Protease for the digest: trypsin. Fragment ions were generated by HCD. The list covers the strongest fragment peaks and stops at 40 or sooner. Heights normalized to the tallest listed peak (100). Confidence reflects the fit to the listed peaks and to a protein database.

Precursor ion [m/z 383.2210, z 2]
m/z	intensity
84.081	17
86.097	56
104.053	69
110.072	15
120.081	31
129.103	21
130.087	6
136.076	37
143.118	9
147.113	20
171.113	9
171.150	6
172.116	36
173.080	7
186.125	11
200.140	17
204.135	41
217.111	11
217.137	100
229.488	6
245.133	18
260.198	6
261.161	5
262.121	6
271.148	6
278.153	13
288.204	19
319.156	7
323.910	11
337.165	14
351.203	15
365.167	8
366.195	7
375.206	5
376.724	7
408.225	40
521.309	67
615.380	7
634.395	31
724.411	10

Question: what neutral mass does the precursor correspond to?
Neutral mass = 2 × (m/z − 1.00728) = 764.427 Da.

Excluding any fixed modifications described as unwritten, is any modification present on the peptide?
No, nothing to report.

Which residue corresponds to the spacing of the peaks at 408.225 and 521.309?
Peak-to-peak difference 113.084; matches leucine or isoleucine (L/I), residue mass 113.084.

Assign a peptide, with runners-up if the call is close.
MLLGFGK (0.99)

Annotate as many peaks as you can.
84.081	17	immonium K-NH3
86.097	56	immonium L/I
104.053	69	immonium M
110.072	15	?
120.081	31	immonium F
129.103	21	y1-H2O
130.087	6	y1-NH3
136.076	37	?
143.118	9	int(LG-CO)
147.113	20	y1
171.113	9	int(LG)
171.150	6	?
172.116	36	?
173.080	7	?
186.125	11	y2-H2O
200.140	17	?
204.135	41	y2
217.111	11	?
217.137	100	a2
229.488	6	?
245.133	18	b2
260.198	6	?
261.161	5	y5++
262.121	6	int(GFG)
271.148	6	?
278.153	13	?
288.204	19	?
319.156	7	?
323.910	11	?
337.165	14	?
351.203	15	y3
365.167	8	?
366.195	7	?
375.206	5	int(LGFG)
376.724	7	?
408.225	40	y4
521.309	67	y5
615.380	7	?
634.395	31	y6
724.411	10	?